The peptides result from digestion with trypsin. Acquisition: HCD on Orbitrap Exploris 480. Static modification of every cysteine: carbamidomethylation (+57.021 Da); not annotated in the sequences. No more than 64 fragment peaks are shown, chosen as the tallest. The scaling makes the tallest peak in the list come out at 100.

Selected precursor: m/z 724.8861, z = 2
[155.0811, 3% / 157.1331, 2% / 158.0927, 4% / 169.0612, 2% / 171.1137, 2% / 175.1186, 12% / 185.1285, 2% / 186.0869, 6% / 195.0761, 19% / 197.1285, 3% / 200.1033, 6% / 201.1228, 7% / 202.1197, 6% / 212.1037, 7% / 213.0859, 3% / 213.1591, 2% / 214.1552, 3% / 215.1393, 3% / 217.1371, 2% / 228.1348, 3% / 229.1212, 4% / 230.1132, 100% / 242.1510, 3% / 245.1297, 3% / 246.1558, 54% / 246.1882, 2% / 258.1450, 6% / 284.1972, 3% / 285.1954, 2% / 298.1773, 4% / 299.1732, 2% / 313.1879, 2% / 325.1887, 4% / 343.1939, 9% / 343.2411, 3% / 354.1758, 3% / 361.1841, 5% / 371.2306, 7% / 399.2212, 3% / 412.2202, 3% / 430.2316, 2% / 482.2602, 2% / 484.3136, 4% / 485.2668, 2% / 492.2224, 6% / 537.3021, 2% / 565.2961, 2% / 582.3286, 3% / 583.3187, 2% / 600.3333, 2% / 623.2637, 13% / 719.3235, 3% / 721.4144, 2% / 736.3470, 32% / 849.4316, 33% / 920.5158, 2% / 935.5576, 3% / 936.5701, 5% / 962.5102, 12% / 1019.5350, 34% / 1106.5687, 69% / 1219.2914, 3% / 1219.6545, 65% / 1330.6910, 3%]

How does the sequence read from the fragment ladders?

For precursor m/z 724.8861 and charge 2+: neutral mass 1447.758 Da.

y ladder as read from the C-terminus, with water plus a proton (19.018) as the base:
y1 175.1186: +156.1008 = R
y2 246.1558: +71.0372 = A
y3 361.1841: +115.0283 = D
y4 492.2224: +131.0383 = M
y5 623.2637: +131.0413 = M
y6 736.3470: +113.0833 = L/I
y7 849.4316: +113.0846 = L/I
y8 962.5102: +113.0786 = L/I
y9 1019.5350: +57.0248 = G
y10 1106.5687: +87.0337 = S
y11 1219.6545: +113.0858 = L/I
Step from the last y ion to MH+: 229.11 = a gap (could be Q + T, in either order)

b-ion ladder, read starting at the N-terminus, from a single proton (1.007):
b2 230.1132: +229.1059 = a gap (could be Q + T, in either order)
b3 343.1939: +113.0807 = L/I
b4 430.2316: +87.0377 = S
b6 600.3333: +170.1017 = a gap (could be A + V, or G + L/I, in either order)

Together the steps give <gap 229.1059>LSGLLLMMDAR, with each open stretch written as its mass. Leu and Ile weigh the same, so both are written L.

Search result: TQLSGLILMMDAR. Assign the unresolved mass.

TQ accounts for the 229.1059 gap (calc. 229.106).
Its calculated mass is 1447.753 Da, and the precursor gives 1447.758.

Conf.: near certain
Peak annotations: 230.11 (b2) | 1106.57 (y10) | 1219.65 (y11) | 246.16 (y2) | 1019.54 (y9) | 849.43 (y7) | 736.35 (y6) | 623.26 (y5) | 175.12 (y1) | 962.51 (y8) | 343.19 (b3) | 212.10 (b2-H2O) | 371.23 (internal-LSGL) | 201.12 (internal-LS) | 492.22 (y4) | 258.15 (internal-LSG) | 202.12 (a2) | 361.18 (y3) | 158.09 (y1-NH3) | 325.19 (b3-H2O) | 242.15 (internal-QL) | 213.09 (b2-NH3) | 582.33 (b6-H2O) | 284.20 (internal-GLI) | 412.22 (b4-H2O) | 1330.69 (y12-NH3) | 719.32 (y6-NH3) | 214.16 (internal-QL-CO) | 245.13 (internal-LM) | 217.14 (internal-LM-CO) | 600.33 (b6) | 171.11 (internal-GL) | 430.23 (b4)